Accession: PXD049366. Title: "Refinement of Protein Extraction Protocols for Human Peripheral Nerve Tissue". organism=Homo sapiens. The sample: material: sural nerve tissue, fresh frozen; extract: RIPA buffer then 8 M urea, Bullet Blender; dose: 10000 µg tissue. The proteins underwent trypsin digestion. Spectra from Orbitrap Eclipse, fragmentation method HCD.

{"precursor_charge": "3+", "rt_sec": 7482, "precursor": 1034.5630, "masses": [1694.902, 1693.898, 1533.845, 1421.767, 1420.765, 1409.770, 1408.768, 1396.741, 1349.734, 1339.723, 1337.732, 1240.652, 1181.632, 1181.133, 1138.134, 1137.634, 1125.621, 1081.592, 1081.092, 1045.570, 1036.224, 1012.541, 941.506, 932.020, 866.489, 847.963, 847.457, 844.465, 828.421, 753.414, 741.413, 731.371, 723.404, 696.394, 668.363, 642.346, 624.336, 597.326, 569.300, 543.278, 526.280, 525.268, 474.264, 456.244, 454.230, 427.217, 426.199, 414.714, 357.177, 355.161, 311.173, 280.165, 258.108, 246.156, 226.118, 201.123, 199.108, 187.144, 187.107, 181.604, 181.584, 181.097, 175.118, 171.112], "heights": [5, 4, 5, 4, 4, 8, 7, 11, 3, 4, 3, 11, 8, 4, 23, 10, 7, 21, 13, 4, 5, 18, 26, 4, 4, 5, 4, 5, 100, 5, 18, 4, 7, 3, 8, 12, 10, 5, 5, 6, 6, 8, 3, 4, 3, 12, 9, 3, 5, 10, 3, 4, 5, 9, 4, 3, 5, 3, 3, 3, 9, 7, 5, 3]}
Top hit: EGAVSVVVPTLDVAAPTVGVDLALPGAEVEAR
Confidence in the match: 99%
Runners-up: none in contention
Modifications: none
Intensity explained: 71%
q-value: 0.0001
Organism: Homo sapiens
Order taken from the database: E1-A3, S5-V6, P9-A14, P16-V18, G26-E28, V29-E30
Explained peaks: 175.118 y1; 246.156 y2; 474.264 y4; 731.371 y7; 828.421 y8; 414.714 y8²⁺; 941.506 y9; 1012.541 y10; 1125.621 y11; 1240.652 y12; 1339.723 y13; 1396.741 y14; 1693.898 y17; 847.457 y17²⁺; 1181.133 y24²⁺; 258.108 b3; 357.177 b4; 543.278 b6; 642.346 b7; 741.413 b8; 1337.732 b14; 1408.768 b15; 426.199 b5-H2O; 525.268 b6-H2O; 624.336 b7-H2O; 723.404 b8-H2O; 171.112 int(AV); 181.097 int(PT-H2O); 187.107 int(VS); 199.108 int(PT); 201.123 int(TV); 226.118 int(PGA); 355.161 int(PGAE); 427.217 int(PTLD); 454.230 int(PGAEV); 597.326 int(PTLDVA); 847.963 y17²⁺+i; 1181.632 y24²⁺+i; 1409.770 b15+i; 1694.902 y17+i